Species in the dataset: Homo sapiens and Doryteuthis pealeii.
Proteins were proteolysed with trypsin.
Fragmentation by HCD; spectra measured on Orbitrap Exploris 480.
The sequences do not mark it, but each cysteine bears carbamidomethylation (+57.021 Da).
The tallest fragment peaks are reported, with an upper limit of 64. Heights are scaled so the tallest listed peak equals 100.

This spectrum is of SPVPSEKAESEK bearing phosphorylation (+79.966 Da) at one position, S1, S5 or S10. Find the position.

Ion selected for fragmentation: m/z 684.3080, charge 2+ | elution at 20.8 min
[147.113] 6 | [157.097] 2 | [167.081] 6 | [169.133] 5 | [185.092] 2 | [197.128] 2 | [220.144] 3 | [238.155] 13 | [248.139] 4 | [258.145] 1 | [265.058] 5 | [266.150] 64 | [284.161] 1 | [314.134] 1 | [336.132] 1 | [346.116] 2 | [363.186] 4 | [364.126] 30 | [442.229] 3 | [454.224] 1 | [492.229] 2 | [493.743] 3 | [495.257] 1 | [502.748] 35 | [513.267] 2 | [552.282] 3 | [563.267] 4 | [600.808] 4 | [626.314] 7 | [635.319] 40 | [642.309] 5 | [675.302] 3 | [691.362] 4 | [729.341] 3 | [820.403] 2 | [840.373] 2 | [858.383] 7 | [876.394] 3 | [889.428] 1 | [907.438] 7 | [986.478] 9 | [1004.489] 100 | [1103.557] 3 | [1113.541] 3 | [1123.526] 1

With the modification at S1, the peptide reads S(+79.97)PVPSEKAESEK. When tested against b3 at 364.126, y9++ at 502.748 and y9 at 1004.489, the placement at S1 holds and the placement at S5 does not. There is a fit between b3 at 364.126, y9++ at 502.748 and y9 at 1004.489 and S1, and none between b3 at 364.126, y9++ at 502.748 and y9 at 1004.489 and S10.

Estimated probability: 99%
Fragment annotation: [(147.113, "y1"), (157.097, "int PS-CO"), (167.081, "b2-H3PO4"), (169.133, "int PV-CO"), (185.092, "int PS"), (197.128, "int PV"), (258.145, "y2-H2O"), (265.058, "b2"), (266.150, "b3-H3PO4"), (284.161, "int VPS"), (314.134, "int PSE"), (336.132, "a3"), (346.116, "b3-H2O"), (363.186, "y3"), (364.126, "b3"), (442.229, "int PSEK"), (454.224, "y8++"), (492.229, "y4"), (493.743, "y9-H2O++"), (502.748, "y9++"), (513.267, "int PSEKA"), (552.282, "y10++"), (563.267, "y5"), (600.808, "y11++"), (635.319, "precursor-H3PO4++"), (642.309, "int PSEKAE"), (675.302, "precursor-H2O++"), (691.362, "y6"), (820.403, "y7"), (858.383, "b8-H2O"), (876.394, "b8"), (889.428, "y8-H2O"), (907.438, "y8"), (986.478, "y9-H2O"), (1004.489, "y9"), (1103.557, "y10"), (1123.526, "b11-H3PO4")]